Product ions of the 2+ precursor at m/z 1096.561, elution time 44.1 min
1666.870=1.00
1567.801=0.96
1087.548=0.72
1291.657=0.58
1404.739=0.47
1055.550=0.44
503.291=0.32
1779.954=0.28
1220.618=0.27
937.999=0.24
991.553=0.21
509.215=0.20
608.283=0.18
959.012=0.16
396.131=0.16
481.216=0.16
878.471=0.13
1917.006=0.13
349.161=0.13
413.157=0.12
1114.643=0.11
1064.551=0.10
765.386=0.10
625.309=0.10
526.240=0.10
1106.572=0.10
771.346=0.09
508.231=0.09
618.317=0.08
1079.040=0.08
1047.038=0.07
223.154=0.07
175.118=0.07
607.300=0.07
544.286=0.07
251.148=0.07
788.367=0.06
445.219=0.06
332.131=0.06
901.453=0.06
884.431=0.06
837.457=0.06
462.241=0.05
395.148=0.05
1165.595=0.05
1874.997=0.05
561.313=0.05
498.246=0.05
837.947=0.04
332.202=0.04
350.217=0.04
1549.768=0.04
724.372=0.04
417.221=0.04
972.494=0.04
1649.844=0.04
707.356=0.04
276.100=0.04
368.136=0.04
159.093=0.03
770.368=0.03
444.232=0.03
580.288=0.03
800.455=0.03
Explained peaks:
175.118,y1
503.291,y4
618.317,y5
765.386,y6
878.471,y7
991.553,y8
1106.572,y9
1220.618,y10
1291.657,y11
1404.739,y12
1567.801,y13
1666.870,y14
1779.954,y15
1917.006,y16
959.012,y16^2+
276.100,b2
413.157,b3
526.240,b4
625.309,b5
788.367,b6
901.453,b7
972.494,b8
1649.844,y14-NH3
349.161,b3-CH4SO
395.148,b3-H2O
396.131,b3-NH3
462.241,b4-CH4SO
508.231,b4-H2O
509.215,b4-NH3
561.313,b5-CH4SO
607.300,b5-H2O
608.283,b5-NH3
724.372,b6-CH4SO
770.368,b6-H2O
771.346,b6-NH3
837.457,b7-CH4SO
884.431,b7-NH3
498.246,a4
1064.551,p-CH4SO^2+
1087.548,p-H2O^2+
223.154,internal-HI-CO
251.148,internal-HI
350.217,internal-HIV
Top candidate: QM(ox)HIVYLANDILFDSLQR
Estimated confidence: 0.99
Other candidates: none
Modified residues: oxidation on M2
Chemical formula: C98H154N26O29S
Explained intensity: 81%
Backbone bonds with an ion: 14 of 17
Organism: Arabidopsis thaliana
Order not shown by the fragments: Q1-M2, S15-Q17

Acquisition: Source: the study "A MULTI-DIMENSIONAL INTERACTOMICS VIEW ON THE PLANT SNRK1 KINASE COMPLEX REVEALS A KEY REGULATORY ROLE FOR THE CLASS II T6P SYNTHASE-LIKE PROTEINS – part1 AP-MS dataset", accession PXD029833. Sample organism: Arabidopsis thaliana. Proteins were proteolysed with trypsin.